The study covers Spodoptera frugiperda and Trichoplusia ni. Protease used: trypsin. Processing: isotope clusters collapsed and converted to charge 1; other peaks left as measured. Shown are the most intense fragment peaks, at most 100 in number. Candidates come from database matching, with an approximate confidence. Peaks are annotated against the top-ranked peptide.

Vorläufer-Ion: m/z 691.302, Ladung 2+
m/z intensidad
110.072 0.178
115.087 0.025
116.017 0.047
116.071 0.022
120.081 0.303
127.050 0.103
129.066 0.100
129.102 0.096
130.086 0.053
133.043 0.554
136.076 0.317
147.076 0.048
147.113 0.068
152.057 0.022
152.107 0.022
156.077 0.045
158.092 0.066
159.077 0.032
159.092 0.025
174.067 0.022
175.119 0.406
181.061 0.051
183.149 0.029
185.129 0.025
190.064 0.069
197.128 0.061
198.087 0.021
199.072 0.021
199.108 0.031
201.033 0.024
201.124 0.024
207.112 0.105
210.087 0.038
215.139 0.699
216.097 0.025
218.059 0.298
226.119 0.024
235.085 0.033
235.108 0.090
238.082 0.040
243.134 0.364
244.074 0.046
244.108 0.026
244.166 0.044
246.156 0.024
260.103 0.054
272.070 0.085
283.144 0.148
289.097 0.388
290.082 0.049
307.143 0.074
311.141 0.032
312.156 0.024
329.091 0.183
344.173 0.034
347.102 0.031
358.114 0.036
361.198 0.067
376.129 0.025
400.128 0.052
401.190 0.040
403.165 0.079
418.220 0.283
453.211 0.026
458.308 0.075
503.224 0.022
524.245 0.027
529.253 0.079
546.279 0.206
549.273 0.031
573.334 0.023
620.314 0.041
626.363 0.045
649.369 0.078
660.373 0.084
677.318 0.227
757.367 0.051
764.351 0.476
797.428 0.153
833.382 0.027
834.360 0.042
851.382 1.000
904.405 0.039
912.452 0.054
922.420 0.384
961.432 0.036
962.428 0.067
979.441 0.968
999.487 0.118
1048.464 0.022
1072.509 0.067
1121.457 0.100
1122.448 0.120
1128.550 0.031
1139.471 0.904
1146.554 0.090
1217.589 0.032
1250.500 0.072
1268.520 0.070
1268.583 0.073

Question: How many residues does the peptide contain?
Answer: Residues: 12.

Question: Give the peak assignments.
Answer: 129.066 [int(GA)]; 133.043 [immonium C(cam)]; 158.092 [y1-NH3]; 159.077 [int(AS)]; 159.092 [immonium W]; 175.119 [y1]; 190.064 [int(C(+57.02)G-CO)]; 198.087 [int(GAS-H2O)]; 215.139 [a2]; 216.097 [int(GAS)]; 218.059 [int(C(+57.02)G)]; 243.134 [b2]; 244.108 [int(GW)]; 272.070 [int(EC(+57.02)-H2O)]; 289.097 [int(C(+57.02)GA)]; 290.082 [int(EC(+57.02))]; 329.091 [int(EC(+57.02)G-H2O)]; 344.173 [y2-NH3]; 347.102 [int(EC(+57.02)G)]; 361.198 [y2]; 376.129 [int(C(+57.02)GAS)]; 401.190 [y3-NH3]; 403.165 [b3]; 418.220 [y3]; 529.253 [y4-NH3]; 546.279 [y4]; 677.318 [y5]; 764.351 [y6]; 834.360 [y7-NH3]; 851.382 [y7]; 904.405 [y8-H2O]; 922.420 [y8]; 961.432 [y9-H2O]; 979.441 [y9]; 1121.457 [y10-H2O]; 1122.448 [y10-NH3]; 1139.471 [y10]; 1250.500 [y11-H2O]; 1268.520 [y11]

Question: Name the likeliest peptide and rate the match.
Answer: LEC(+57.02)GASSMQGWR
Conf.: high, 99%

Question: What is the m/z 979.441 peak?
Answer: m/z: 979.441 | Ion: y9 | Description: the last 9 residues (GASSMQGWR), charge 1+

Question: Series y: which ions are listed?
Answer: y1, y2, y3, y4, y5, y6, y7, y8, y9, y10 and y11.